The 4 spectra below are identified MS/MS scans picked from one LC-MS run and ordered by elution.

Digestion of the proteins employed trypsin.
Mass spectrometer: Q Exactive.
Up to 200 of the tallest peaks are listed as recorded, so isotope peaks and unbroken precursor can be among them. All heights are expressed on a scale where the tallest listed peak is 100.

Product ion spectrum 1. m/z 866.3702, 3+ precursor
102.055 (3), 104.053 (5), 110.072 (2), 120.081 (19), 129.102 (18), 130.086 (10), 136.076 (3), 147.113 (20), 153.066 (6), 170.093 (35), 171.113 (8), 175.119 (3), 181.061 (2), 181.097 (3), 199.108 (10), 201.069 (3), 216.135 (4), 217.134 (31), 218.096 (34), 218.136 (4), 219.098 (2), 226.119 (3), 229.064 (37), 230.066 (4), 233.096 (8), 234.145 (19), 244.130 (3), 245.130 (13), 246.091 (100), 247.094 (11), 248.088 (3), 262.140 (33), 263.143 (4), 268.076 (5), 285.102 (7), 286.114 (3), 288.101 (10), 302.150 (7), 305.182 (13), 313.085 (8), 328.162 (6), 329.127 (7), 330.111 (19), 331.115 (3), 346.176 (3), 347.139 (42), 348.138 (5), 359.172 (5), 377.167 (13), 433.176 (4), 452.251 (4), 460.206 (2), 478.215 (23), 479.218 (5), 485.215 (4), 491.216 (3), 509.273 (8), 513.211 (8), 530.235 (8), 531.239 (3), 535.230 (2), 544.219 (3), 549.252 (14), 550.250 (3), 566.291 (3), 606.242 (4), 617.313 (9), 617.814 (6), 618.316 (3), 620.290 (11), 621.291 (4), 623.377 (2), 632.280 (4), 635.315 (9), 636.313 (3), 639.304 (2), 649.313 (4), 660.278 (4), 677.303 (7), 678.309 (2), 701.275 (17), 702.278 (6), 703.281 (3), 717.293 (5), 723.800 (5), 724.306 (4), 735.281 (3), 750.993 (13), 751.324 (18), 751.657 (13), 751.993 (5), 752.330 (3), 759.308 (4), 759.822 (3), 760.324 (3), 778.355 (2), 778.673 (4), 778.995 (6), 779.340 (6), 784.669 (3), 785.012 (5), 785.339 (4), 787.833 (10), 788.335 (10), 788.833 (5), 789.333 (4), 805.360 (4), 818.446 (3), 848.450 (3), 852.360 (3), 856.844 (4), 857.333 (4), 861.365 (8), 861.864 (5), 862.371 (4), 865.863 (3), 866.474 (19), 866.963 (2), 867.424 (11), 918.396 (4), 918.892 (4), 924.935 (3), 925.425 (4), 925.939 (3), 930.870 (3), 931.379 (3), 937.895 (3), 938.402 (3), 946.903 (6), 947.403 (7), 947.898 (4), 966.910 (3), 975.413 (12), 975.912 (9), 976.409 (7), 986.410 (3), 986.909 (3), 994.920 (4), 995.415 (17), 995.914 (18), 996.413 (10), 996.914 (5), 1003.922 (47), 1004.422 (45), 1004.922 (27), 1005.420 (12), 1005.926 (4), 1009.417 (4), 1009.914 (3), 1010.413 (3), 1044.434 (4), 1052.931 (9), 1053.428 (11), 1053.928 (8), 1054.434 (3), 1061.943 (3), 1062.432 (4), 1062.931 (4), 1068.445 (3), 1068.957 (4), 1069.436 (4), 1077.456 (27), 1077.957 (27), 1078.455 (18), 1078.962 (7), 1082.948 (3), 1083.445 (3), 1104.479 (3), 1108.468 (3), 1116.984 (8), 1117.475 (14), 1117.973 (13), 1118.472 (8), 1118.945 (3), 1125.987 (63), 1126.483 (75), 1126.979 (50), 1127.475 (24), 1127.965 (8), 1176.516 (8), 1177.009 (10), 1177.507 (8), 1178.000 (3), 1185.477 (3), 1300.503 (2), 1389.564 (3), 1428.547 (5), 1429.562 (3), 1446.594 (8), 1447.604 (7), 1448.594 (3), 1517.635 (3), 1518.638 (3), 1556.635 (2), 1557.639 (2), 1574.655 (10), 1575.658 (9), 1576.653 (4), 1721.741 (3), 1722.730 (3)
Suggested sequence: NMTPFGGGNFTNTCAATENCGGFASK
Confidence: 99%
Calculated monoisotopic mass: 2596.0781 Da
Error: +4.1 ppm
Peak annotations:
102.055	imm E
104.053	imm M
120.081	imm F
129.102	y1-H2O
130.086	y1-NH3
147.113	y1
171.113	int TP-CO
181.097	int TP-H2O
199.108	int TP
216.135	y2-H2O
217.134	int PF-CO
218.096	a2
218.136	int PF-CO M+1
219.098	a2 M+1
226.119	int AAT-H2O
229.064	b2-NH3
230.066	b2-NH3 M+1
233.096	int MT
234.145	y2
244.130	int AAT
245.130	int PF
246.091	b2
247.094	b2 M+1
286.114	int GGGN
302.150	int PFG
305.182	y3
329.127	b3-H2O
330.111	b3-NH3
331.115	b3-NH3 M+1
346.176	int TPF
347.139	b3
348.138	b3 M+1
359.172	int PFGG
452.251	y4
509.273	y5
530.235	int PFGGGN
531.239	int PFGGGN M+1
566.291	y6
750.993	y23+++
751.324	y23+++ M+1
751.657	y23+++ M+2
751.993	y23+++ M+3
784.669	y24+++
787.833	y16++
788.335	y16++ M+1
788.833	y16++ M+2
789.333	y16++ M+3
852.360	y17-H2O++
861.365	y17++
861.864	y17++ M+1
862.371	y17++ M+2
918.396	y18++
918.892	y18++ M+1
937.895	y19-H2O++
938.402	y19-H2O++ M+1
946.903	y19++
947.403	y19++ M+1
947.898	y19++ M+2
975.413	y20++
975.912	y20++ M+1
976.409	y20++ M+2
994.920	y21-H2O++
1003.922	y21++
1004.422	y21++ M+1
1004.922	y21++ M+2
1005.420	y21++ M+3
1068.445	y22-H2O++
1077.456	y22++
1077.957	y22++ M+1
1078.455	y22++ M+2
1078.962	y22++ M+3
1116.984	y23-H2O++
1117.475	y23-NH3++
1117.973	y23-NH3++ M+1
1118.472	y23-NH3++ M+2
1125.987	y23++
1126.483	y23++ M+1
1126.979	y23++ M+2
1127.475	y23++ M+3
1176.516	y24++
1177.009	y24++ M+1
1177.507	y24++ M+2
1178.000	y24++ M+3
1556.635	y16-H2O
1557.639	y16-H2O M+1
1574.655	y16
1575.658	y16 M+1
1576.653	y16 M+2
1721.741	y17
1722.730	y17 M+1

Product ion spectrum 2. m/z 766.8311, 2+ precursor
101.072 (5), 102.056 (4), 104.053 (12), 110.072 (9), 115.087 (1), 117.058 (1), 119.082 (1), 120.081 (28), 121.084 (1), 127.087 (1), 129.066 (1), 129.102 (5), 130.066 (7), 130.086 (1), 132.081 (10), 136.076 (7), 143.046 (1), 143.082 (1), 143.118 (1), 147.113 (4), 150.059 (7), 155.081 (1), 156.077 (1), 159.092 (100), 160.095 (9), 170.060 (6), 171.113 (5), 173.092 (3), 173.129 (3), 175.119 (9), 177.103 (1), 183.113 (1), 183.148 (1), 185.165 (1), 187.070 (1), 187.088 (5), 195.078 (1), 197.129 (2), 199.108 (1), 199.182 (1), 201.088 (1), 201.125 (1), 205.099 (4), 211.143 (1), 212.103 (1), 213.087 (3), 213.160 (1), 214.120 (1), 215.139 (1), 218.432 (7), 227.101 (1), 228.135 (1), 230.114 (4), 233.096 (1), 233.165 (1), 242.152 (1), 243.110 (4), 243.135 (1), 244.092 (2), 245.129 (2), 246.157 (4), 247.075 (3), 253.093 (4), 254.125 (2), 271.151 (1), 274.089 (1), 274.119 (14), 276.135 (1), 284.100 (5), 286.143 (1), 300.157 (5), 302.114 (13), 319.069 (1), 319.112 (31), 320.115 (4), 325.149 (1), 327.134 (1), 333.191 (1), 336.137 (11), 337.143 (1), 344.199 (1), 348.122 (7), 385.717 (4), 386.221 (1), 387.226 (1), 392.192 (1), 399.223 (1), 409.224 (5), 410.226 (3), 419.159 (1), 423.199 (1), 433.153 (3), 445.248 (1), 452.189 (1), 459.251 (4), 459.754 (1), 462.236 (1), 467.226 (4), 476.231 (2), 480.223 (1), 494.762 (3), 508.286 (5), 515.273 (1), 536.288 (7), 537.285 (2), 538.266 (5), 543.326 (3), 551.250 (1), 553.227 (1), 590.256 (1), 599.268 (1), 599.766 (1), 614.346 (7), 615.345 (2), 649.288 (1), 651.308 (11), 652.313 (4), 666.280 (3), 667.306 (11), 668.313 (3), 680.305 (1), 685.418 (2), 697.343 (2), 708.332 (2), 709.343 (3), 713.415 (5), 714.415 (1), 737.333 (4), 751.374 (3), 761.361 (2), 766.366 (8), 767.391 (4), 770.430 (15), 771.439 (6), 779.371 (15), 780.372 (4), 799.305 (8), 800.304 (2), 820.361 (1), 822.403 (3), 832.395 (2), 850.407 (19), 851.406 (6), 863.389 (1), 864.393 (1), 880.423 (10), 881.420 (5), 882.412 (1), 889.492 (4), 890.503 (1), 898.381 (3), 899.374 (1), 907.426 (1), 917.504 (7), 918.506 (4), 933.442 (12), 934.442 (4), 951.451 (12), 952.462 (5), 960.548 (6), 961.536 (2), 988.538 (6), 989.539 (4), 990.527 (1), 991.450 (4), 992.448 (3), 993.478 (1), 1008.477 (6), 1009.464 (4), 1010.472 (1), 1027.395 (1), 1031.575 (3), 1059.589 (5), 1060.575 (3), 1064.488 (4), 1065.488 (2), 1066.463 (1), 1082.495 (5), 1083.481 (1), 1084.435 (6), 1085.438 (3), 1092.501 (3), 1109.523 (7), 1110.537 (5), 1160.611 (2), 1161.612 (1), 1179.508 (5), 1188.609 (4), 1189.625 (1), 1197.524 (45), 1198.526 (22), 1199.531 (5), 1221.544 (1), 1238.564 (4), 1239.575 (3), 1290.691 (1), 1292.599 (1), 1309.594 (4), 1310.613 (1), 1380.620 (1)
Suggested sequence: IGEVHDGAATMDWM
Confidence: 90%
Other contenders: LGEVHDGAATMDWM 5%
Calculated monoisotopic mass: 1531.6435 Da
Error: +2.7 ppm
Peak annotations (best match):
101.072	int GA-CO
102.056	imm E
104.053	imm M
110.072	imm H
115.087	int AA-CO
129.066	int GA
143.082	int AA
143.118	a2
150.059	y1
155.081	int AT-H2O
159.092	imm W
160.095	imm W M+1
171.113	b2
173.092	int AT
187.070	int GE
233.096	int TM
244.092	int DGA
247.075	int MD
253.093	int HD
274.119	int DW-CO
286.143	int GEV
300.157	b3
302.114	int DW
336.137	y2
337.143	y2 M+1
348.122	int TMD
399.223	b4
419.159	int ATMD
423.199	int GEVH
433.153	y3-H2O
467.226	b10-H2O++
476.231	b10++
508.286	a5
536.288	b5
590.256	b12-H2O++
599.268	b12++
599.766	b12++ M+1
651.308	b6
652.313	b6 M+1
708.332	b7
751.374	a8
761.361	b8-H2O
779.371	b8
780.372	b8 M+1
832.395	b9-H2O
850.407	b9
851.406	b9 M+1
933.442	b10-H2O
934.442	b10-H2O M+1
951.451	b10
952.462	b10 M+1
1064.488	b11-H2O
1065.488	b11-H2O M+1
1082.495	b11
1179.508	b12-H2O
1197.524	b12
1198.526	b12 M+1
1199.531	b12 M+2

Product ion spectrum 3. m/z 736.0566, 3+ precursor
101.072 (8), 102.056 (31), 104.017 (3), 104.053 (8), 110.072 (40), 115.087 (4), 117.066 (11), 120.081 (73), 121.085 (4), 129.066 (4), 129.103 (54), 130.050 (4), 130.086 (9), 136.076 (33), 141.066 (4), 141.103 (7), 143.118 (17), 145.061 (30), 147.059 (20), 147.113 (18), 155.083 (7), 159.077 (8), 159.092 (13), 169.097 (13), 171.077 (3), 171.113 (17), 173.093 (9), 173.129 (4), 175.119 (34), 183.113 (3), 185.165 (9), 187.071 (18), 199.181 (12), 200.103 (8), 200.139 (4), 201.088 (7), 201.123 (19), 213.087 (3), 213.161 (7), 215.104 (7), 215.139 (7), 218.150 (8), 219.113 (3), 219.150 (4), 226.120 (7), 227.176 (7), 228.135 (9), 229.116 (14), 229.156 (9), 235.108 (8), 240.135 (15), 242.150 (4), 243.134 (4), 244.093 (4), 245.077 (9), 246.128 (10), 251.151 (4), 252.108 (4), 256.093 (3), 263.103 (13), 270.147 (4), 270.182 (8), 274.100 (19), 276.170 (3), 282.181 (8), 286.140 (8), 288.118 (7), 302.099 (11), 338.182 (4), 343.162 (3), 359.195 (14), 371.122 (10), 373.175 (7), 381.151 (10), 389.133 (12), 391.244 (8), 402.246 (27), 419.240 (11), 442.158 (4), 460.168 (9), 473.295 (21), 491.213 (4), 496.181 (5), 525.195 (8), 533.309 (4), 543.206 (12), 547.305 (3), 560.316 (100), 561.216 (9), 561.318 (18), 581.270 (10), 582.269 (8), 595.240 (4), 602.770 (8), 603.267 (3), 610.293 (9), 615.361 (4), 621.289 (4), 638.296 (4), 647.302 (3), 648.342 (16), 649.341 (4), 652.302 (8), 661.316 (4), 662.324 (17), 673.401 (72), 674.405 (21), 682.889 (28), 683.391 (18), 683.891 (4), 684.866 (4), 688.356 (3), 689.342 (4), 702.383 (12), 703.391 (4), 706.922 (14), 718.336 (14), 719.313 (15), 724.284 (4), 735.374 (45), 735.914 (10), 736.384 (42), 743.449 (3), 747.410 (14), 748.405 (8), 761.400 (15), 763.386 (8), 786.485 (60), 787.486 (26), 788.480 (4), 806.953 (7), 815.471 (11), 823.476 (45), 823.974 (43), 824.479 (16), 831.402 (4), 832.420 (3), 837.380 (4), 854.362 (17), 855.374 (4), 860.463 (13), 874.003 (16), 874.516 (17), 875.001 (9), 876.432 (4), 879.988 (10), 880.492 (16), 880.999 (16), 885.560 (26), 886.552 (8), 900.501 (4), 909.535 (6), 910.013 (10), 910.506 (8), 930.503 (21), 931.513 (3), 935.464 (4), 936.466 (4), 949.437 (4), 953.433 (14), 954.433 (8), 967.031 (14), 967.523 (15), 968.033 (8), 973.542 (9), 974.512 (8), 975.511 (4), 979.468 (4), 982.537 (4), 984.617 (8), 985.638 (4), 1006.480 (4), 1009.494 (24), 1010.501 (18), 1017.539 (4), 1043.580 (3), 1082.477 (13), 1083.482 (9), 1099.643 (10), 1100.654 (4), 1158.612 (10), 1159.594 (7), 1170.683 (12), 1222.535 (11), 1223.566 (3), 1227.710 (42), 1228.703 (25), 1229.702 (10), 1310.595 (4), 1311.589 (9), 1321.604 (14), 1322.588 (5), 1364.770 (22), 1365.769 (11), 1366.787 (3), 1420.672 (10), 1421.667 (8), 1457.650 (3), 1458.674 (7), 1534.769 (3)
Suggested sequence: SGEDATPALHGADVVLISAGVAR
Confidence: 99%
Calculated monoisotopic mass: 2205.1390 Da
Error: +4.1 ppm
Peak annotations:
101.072	int GA-CO
102.056	imm E
110.072	imm H
117.066	a2
129.066	int GA
141.066	int SA-H2O
141.103	int PA-CO
143.118	int VA-CO
145.061	b2
155.083	int AT-H2O
159.077	int SA
169.097	int PA
171.113	int VA
173.093	int AT
173.129	int IS-CO
175.119	y1
183.113	int IS-H2O
185.165	int VL-CO
187.071	int GE
199.181	int LI-CO
201.123	int IS
213.161	int VL
215.104	int DV
227.176	int LI
228.135	int AGV
244.093	int GAD
245.077	int ED
251.151	int LH
256.093	b3-H2O
270.147	int ATP
274.100	b3
282.181	int PAL
286.140	int ADV
288.118	int DAT
302.099	int GED
343.162	int GADV
371.122	b4-H2O
381.151	int HGAD
389.133	b4
402.246	y4
419.240	int PALH
442.158	b5-H2O
460.168	b5
543.206	b6-H2O
560.316	y6
561.216	b6
561.318	y6 M+1
602.770	b13-H2O++
603.267	b13-H2O++ M+1
652.302	b14-H2O++
673.401	y7
674.405	y7 M+1
682.889	y14++
683.391	y14++ M+1
683.891	y14++ M+2
786.485	y8
787.486	y8 M+1
823.476	y17++
823.974	y17++ M+1
824.479	y17++ M+2
874.003	y18++
885.560	y9
900.501	y19-H2O++
967.031	y20++
984.617	y10
1099.643	y11
1100.654	y11 M+1
1170.683	y12
1222.535	b13
1227.710	y13
1321.604	b14
1364.770	y14
1365.769	y14 M+1
1420.672	b15
1421.667	b15 M+1

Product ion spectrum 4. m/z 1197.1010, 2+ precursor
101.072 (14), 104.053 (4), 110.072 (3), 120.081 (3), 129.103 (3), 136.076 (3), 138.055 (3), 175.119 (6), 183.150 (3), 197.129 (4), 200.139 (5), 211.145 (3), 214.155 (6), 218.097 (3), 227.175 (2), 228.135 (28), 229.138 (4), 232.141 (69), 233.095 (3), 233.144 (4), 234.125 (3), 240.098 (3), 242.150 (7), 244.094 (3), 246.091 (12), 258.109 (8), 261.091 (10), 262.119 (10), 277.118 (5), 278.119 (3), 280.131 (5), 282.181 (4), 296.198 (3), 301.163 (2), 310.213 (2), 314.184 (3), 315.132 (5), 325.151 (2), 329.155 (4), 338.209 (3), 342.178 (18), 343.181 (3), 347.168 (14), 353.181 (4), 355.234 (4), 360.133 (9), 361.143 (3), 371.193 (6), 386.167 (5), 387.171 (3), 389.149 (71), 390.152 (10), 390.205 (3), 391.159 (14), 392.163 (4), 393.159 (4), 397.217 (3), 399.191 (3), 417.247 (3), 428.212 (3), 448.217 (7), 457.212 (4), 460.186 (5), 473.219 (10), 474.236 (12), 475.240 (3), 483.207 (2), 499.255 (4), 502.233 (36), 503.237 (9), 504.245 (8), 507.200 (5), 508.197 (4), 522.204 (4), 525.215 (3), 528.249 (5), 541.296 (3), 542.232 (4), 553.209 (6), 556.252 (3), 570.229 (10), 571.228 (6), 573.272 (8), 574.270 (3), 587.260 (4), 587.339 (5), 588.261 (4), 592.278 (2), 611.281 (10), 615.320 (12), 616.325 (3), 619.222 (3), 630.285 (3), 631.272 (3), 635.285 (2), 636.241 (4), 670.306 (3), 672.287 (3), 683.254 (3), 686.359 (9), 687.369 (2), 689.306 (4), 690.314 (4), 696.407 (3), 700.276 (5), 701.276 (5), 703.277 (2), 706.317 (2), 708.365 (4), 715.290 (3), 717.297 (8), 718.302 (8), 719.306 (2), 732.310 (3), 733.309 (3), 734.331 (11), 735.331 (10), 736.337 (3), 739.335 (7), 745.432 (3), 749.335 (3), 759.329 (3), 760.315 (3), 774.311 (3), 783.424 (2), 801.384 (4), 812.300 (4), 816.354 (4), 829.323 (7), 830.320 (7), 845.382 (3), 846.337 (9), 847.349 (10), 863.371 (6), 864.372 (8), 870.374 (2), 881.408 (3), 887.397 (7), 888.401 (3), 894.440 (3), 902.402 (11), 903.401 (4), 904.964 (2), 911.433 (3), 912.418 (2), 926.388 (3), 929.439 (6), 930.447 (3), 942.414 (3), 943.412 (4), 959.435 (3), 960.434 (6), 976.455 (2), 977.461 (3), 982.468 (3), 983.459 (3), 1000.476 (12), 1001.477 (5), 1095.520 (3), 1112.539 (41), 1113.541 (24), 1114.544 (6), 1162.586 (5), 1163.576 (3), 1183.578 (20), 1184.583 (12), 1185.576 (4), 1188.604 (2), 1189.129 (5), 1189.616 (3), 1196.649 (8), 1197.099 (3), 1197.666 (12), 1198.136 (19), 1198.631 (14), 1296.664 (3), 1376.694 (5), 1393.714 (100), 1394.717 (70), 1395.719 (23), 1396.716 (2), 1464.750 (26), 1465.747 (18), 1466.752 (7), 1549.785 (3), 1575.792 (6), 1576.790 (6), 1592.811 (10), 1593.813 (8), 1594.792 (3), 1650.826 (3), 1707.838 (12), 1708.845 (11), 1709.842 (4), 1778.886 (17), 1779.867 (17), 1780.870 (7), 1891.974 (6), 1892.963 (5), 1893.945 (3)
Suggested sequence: MEQIIADQAPIAPIYQYTN(+0.98)GR
Confidence: 99%
Calculated monoisotopic mass: 2392.1733 Da
Error: +5.9 ppm
Peak annotations:
101.072	imm Q
104.053	imm M
136.076	imm Y
175.119	y1
183.150	int PI-CO
211.145	int PI
214.155	int QI-CO
227.175	int II
232.141	y2
233.095	a2
233.144	y2 M+1
240.098	int EQ-H2O
242.150	int QI
244.094	int DQ
258.109	int EQ
261.091	b2
282.181	int API
315.132	int ADQ
329.155	y3-H2O
347.168	y3
353.181	int EQI-H2O
355.234	int QII
371.193	int EQI
386.167	int ADQA
387.171	int ADQA M+1
389.149	b3
390.152	b3 M+1
428.212	int IADQ
448.217	y4
474.236	a4
475.240	a4 M+1
502.233	b4
503.237	b4 M+1
611.281	y5
615.320	b5
616.325	b5 M+1
686.359	b6
687.369	b6 M+1
739.335	y6
801.384	b7
902.402	y7
903.401	y7 M+1
911.433	b8-H2O
912.418	b8-NH3
929.439	b8
930.447	b8 M+1
982.468	b9-H2O
983.459	b9-NH3
1000.476	b9
1001.477	b9 M+1
1095.520	y9-NH3
1112.539	y9
1113.541	y9 M+1
1114.544	y9 M+2
1183.578	y10
1184.583	y10 M+1
1197.099	precursor++
1296.664	y11
1376.694	y12-NH3
1393.714	y12
1394.717	y12 M+1
1395.719	y12 M+2
1396.716	y12 M+3
1464.750	y13
1465.747	y13 M+1
1466.752	y13 M+2
1575.792	y14-NH3
1576.790	y14-NH3 M+1
1592.811	y14
1593.813	y14 M+1
1707.838	y15
1708.845	y15 M+1
1709.842	y15 M+2
1778.886	y16
1891.974	y17
1892.963	y17 M+1